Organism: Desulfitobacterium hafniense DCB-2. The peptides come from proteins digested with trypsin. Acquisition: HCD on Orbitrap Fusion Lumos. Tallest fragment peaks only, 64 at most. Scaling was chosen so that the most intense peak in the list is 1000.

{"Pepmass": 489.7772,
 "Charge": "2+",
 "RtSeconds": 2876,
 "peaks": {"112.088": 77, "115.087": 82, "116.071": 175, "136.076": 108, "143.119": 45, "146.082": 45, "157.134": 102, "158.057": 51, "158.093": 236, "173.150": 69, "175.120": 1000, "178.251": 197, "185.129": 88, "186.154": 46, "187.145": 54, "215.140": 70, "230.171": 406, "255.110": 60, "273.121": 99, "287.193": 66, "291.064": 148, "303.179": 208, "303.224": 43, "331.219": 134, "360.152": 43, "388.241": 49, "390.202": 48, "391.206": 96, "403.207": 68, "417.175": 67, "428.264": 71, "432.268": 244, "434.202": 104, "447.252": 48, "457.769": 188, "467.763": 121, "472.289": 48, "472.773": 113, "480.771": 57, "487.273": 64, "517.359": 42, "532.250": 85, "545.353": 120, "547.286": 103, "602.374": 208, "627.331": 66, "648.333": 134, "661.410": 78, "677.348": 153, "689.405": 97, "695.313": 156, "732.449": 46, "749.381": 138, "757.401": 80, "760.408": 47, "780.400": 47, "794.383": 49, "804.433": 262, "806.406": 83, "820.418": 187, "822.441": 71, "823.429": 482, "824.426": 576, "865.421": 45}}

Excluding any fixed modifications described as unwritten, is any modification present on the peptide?
Yes: a TMT 6/10/11-plex tag on the N-terminus.

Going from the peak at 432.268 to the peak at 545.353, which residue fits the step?
The spacing comes out at 113.085. That corresponds to leucine or isoleucine (L/I), residue mass 113.084.

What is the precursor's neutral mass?
By the relation M = (m/z − 1.00728) × 2, M is 977.540 Da.

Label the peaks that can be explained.
175.120	y1
434.202	y4
547.286	y5
648.333	y6
331.219	b1
432.268	b2
545.353	b3
602.374	b4
689.405	b5
804.433	b6
158.093	y1-17
273.121	y2-17
360.152	y3-17
417.175	y4-17
303.224	a1
517.359	a3
661.410	a5
480.771	parent-18^2
112.088	immonium R-17
230.171	tag ion

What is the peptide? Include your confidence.
- [+229.1629]-TTLGSDR | 99%